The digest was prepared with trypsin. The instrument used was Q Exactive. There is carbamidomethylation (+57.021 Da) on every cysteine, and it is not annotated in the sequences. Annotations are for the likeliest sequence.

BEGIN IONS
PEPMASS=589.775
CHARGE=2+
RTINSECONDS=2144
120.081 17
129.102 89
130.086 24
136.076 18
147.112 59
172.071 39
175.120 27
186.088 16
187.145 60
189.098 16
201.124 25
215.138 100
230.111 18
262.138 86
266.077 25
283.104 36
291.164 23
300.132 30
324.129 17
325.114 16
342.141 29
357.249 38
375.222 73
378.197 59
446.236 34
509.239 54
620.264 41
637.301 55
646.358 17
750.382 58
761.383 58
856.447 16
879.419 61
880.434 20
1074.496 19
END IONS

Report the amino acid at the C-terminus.
The residue is lysine (K).

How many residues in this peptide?
The peptide has 11 residues.

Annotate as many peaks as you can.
{"129.102": "y1-H2O", "879.419": "y8", "147.112": "y1", "378.197": "y4", "750.382": "y7", "637.301": "y6", "509.239": "y5", "620.264": "y6-NH3", "172.071": "b2", "283.104": "b3-NH3", "300.132": "b3", "130.086": "y1-NH3", "291.164": "y3"}

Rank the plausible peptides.
NGQEIQMSGSK (very high)